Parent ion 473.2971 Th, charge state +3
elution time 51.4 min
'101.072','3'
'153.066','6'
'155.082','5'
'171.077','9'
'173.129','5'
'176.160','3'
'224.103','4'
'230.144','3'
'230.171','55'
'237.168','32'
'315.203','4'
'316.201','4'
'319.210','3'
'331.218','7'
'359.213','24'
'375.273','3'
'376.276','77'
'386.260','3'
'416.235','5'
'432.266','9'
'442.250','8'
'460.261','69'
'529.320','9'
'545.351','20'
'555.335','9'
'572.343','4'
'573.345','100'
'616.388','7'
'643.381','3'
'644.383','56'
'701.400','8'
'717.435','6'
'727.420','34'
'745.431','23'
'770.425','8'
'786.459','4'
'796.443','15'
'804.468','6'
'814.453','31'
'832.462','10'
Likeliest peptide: [+229.1629]-ETLATSIPK[+229.1629] (0.99)
Modifications: a TMT 6/10/11-plex tag on the N-terminus and a TMT 6/10/11-plex tag on K9 | Formula: C58[13C]8H114N12[15N]2O19 | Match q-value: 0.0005 | Protein match: Nascent polypeptide-associated complex subunit alpha, muscle-specific form (Naca, P70670) | Protein's organism: Mus musculus | Residues whose order the peaks leave open: none
Fragment assignments: whole tag (230.171), y2++ (237.168), a1 (331.218), b1 (359.213), y1 (376.276), a2 (432.266), b2-H2O (442.250), b2 (460.261), a3 (545.351), b3-H2O (555.335), b3 (573.345), a4 (616.388), b4 (644.383), a5 (717.435), b5-H2O (727.420), b5 (745.431), a6 (804.468), b6-H2O (814.453), b6 (832.462)

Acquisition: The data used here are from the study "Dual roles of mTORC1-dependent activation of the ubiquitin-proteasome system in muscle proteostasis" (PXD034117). The sample was obtained from Mus musculus. Conditions of this sample: material: skeletal muscle. enzyme=trypsin. Run on Q Exactive HF.